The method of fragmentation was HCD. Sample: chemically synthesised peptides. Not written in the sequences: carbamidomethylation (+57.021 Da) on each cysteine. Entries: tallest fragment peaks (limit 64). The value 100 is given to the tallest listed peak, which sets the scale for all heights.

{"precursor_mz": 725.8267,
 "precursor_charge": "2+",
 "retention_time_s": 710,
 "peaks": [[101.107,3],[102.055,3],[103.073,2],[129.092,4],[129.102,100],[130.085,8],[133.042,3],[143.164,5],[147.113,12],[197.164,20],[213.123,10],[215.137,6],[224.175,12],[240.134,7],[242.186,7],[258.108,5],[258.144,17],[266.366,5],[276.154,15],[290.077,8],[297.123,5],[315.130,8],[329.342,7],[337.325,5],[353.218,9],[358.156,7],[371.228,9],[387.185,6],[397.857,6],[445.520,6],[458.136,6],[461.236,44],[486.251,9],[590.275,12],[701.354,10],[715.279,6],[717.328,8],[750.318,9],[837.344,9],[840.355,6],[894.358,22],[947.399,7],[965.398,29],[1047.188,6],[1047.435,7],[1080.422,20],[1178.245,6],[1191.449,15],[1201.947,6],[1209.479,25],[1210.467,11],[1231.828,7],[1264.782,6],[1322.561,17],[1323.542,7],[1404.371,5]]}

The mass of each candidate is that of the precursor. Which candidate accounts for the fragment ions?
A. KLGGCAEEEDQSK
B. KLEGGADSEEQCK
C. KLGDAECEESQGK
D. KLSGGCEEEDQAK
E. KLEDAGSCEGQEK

E
Counting the matched b and y ions gives 4 for A, 6 for B, 5 for C, 6 for D and 16 for E.

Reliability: 99%
Labelled peaks: a1 101.107 | E immonium 102.055 | y1-H2O 129.102 | y1-NH3 130.085 | C(cam) immonium 133.042 | y1 147.113 | b2-H2O 224.175 | b2 242.186 | int QE 258.108 | y2-H2O 258.144 | y2 276.154 | int EGQ 315.130 | b3-H2O 353.218 | b3 371.228 | y3-NH3 387.185 | y4 461.236 | b4 486.251 | y5 590.275 | b7 701.354 | p-NH3^2 717.328 | y6 750.318 | y7 837.344 | y8 894.358 | y9-H2O 947.399 | y9 965.398 | b10 1047.435 | y10 1080.422 | y11-H2O 1191.449 | y11 1209.479 | y12 1322.561